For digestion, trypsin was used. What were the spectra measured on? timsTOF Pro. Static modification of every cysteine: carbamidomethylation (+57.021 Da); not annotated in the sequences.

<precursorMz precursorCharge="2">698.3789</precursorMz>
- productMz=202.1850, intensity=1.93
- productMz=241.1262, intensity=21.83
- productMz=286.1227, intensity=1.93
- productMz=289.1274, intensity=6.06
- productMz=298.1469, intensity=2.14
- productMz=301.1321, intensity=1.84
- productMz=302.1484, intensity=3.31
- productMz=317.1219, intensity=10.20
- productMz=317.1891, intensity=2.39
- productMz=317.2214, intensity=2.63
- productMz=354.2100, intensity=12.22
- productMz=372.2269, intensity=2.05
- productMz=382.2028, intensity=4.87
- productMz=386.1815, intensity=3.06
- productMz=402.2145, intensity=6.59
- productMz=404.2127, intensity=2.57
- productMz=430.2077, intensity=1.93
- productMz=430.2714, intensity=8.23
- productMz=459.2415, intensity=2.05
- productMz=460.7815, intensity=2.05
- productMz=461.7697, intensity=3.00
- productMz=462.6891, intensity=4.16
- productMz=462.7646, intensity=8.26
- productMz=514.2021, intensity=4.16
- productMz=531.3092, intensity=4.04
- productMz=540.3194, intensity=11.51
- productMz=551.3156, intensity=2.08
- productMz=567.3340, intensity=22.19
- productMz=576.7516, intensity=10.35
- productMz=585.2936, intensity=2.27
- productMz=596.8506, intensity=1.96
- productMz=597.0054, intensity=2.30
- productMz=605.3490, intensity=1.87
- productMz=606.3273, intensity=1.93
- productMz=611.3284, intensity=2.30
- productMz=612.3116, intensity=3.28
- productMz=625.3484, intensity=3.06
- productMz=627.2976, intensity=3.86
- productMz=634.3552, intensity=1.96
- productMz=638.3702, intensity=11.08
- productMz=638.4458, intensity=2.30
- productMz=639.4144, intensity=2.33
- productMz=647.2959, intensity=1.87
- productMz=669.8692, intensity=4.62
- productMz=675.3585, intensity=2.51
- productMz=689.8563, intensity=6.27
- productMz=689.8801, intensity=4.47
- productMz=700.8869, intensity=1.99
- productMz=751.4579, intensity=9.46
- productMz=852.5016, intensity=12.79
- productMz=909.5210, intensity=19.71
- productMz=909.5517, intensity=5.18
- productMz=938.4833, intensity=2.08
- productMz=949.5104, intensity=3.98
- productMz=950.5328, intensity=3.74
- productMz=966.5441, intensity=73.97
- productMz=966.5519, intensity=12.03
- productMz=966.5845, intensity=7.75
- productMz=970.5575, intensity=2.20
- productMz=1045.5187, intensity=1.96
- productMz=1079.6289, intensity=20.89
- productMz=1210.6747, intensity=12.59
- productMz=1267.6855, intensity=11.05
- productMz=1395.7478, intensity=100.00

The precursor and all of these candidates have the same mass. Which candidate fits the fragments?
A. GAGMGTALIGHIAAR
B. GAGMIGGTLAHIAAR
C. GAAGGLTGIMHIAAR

Answer: B
Counting the matched b and y ions gives 11 for A, 17 for B and 8 for C.

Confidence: 99%
Fragment annotation:
317.1219	b_4
317.1891	y_3
402.2145	a_5
430.2077	b_5
430.2714	y_4
531.3092	y_11-H2O++
540.3194	y_11++
567.3340	y_5
611.3284	b_14++
625.3484	y_13-H2O++
627.2976	b_8-H2O
634.3552	y_13++
638.3702	y_6
669.8692	y_14++
689.8563	precursor-NH3++
751.4579	y_7
852.5016	y_8
909.5210	y_9
949.5104	y_10-NH3
966.5441	y_10
1079.6289	y_11
1210.6747	y_12
1267.6855	y_13
1395.7478	precursor